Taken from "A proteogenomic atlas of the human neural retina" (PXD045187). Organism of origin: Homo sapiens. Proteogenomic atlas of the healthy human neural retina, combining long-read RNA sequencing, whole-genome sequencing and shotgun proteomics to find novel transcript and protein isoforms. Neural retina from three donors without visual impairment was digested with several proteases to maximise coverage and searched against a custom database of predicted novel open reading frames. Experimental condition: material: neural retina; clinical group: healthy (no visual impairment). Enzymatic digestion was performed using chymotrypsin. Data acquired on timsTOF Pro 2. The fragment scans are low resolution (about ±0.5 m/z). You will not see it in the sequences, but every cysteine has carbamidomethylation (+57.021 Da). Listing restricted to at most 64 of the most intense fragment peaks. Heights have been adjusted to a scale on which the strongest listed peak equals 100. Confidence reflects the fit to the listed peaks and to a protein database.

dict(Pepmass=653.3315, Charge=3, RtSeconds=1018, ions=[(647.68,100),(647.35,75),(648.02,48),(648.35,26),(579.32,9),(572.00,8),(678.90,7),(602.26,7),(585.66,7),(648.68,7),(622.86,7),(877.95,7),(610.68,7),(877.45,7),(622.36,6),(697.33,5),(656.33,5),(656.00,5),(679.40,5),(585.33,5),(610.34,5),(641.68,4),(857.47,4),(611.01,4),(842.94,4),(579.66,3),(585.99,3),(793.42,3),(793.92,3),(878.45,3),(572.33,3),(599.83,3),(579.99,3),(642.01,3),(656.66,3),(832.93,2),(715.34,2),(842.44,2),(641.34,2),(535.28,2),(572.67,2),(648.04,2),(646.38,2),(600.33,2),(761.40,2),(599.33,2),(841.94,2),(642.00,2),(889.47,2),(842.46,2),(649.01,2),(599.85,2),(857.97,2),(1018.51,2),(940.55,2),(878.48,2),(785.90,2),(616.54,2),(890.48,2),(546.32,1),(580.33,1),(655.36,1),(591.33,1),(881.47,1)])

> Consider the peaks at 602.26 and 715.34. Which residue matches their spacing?
The step is 113.08; leucine or isoleucine (L/I) has residue mass 113.08 and matches it.

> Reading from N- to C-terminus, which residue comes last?
Residue: tryptophan (W).

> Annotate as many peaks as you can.
- y5, 646.38
- y6 +D, 761.40
- b5, 602.26
- b6 +I, 715.34
- b15-H2O^3, 579.32
- prec-H2O^3, 647.68

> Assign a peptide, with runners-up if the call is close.
1. EDKNDIPKEKDEKIAW | confident, 99%